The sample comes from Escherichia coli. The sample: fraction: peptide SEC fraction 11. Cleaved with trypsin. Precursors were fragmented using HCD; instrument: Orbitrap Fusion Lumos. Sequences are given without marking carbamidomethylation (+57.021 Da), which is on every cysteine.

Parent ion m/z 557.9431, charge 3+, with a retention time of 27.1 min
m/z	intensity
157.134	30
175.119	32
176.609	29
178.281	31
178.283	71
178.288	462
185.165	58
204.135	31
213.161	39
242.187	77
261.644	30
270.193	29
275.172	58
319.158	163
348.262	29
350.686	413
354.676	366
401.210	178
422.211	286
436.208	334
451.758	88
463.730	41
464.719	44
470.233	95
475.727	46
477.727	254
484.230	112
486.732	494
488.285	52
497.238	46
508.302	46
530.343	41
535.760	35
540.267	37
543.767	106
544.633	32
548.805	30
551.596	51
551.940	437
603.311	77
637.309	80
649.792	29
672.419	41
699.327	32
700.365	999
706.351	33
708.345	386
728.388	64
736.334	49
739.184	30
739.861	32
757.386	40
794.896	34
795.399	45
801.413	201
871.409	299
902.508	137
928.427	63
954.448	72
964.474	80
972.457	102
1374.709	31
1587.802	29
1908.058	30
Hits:
1. LRHDDAYTPDNVAGK (99%)
Molecular formula: C71H110N22O25 | Calculated mass: 1670.8012 Da | Backbone bonds with an ion: 11 of 14 | Protein: UPF0313 protein YgiQ (ygiQ, Q8XBS7) | Residues: 121-135 | Taxon: Escherichia coli | Measured neutral mass: 1670.807 Da | Residues the ladder does not order: L1-R2, H3-D4, G14-K15
Peak labels:
157.134	30	?
175.119	32	?
176.609	29	?
178.281	31	?
178.283	71	?
178.288	462	?
185.165	58	?
204.135	31	y2+
213.161	39	?
242.187	77	?
261.644	30	b4++
270.193	29	b2+
275.172	58	y3+
319.158	163	b5++
348.262	29	?
350.686	413	y7++
354.676	366	b6++
401.210	178	y8++
422.211	286	?
436.208	334	b7++
451.758	88	?
463.730	41	?
464.719	44	?
470.233	95	?
475.727	46	?
477.727	254	b8-H2O++
484.230	112	?
486.732	494	b8++
488.285	52	y5+
497.238	46	internal PDNVA
508.302	46	?
530.343	41	?
535.760	35	?
540.267	37	?
543.767	106	?
544.633	32	?
548.805	30	?
551.596	51	?
551.940	437	p-H2O+++
603.311	77	y6+
637.309	80	b5+
649.792	29	b11++
672.419	41	?
699.327	32	b12++
700.365	999	y7+
706.351	33	?
708.345	386	b6+
728.388	64	?
736.334	49	?
739.184	30	?
739.861	32	?
757.386	40	?
794.896	34	?
795.399	45	?
801.413	201	y8+
871.409	299	b7+
902.508	137	?
928.427	63	?
954.448	72	b8-H2O+
964.474	80	y9+
972.457	102	b8+
1374.709	31	?
1587.802	29	?
1908.058	30	?